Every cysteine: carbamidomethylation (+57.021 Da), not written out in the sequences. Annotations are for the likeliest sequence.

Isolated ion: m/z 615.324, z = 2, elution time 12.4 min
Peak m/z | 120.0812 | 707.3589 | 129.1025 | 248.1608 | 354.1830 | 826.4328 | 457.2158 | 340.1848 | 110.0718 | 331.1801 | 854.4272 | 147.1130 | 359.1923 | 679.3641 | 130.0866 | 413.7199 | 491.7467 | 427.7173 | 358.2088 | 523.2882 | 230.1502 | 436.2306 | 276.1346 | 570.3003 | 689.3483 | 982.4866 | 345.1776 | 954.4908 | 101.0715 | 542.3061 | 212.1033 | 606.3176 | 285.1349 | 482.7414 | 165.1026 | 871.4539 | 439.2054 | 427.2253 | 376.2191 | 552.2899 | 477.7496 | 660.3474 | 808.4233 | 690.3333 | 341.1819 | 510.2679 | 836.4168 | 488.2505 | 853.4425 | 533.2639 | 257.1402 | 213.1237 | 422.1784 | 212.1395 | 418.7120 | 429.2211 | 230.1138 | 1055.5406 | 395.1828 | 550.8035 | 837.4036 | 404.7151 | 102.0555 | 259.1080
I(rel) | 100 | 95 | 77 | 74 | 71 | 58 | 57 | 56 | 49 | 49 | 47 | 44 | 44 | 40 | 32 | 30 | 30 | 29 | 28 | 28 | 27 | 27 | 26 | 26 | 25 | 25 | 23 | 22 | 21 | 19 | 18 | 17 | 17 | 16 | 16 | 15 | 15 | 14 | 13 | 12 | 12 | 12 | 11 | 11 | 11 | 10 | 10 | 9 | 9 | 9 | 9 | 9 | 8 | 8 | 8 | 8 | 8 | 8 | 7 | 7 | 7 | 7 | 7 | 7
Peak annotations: F immonium = 120.0812; b6+ = 707.3589; y1-H2O+ = 129.1025; y2+ = 248.1608; b6++ = 354.1830; a7+ = 826.4328; b4+ = 457.2158; H immonium = 110.0718; b7+ = 854.4272; y1+ = 147.1130; y3-NH3+ = 359.1923; a6+ = 679.3641; y1-NH3+ = 130.0866; b8++ = 491.7467; b7++ = 427.7173; y3-H2O+ = 358.2088; y4+ = 523.2882; y2-H2O+ = 230.1502; internal FQ = 276.1346; b5+ = 570.3003; b6-H2O+ = 689.3483; b8+ = 982.4866; b6-H2O++ = 345.1776; a8+ = 954.4908; Q immonium = 101.0715; a5+ = 542.3061; internal QT-H2O = 212.1033; parent-H2O++ = 606.3176; internal HF = 285.1349; b8-H2O++ = 482.7414; b4-H2O+ = 439.2054; y3+ = 376.2191; b5-H2O+ = 552.2899; y5+ = 660.3474; b6-NH3+ = 690.3333; b7-H2O+ = 836.4168; b9-H2O++ = 533.2639; internal HF-CO = 257.1402; b7-H2O++ = 418.7120; a4+ = 429.2211; internal QT = 230.1138; y9++ = 550.8035; b7-NH3+ = 837.4036; a1+ = 102.0555
Top hit: EGNRIHFQTK
Conf.: confident, 99%
Next best: -
Modifications: none | Formula: C53H84N18O16 | Explained intensity: 80% | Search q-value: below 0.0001 | Protein match: Peroxisomal multifunctional enzyme type 2 (Hsd17b4, P51660) | Measured neutral mass: 1228.633 Da

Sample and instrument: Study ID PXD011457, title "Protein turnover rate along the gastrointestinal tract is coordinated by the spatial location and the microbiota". The biological material was derived from Mus musculus. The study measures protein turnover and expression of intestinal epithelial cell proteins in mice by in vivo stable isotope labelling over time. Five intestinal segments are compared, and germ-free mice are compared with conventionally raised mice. Experimental condition: fraction: SAX fraction pH 11. The digestion used trypsin. Precursor fragmentation: HCD.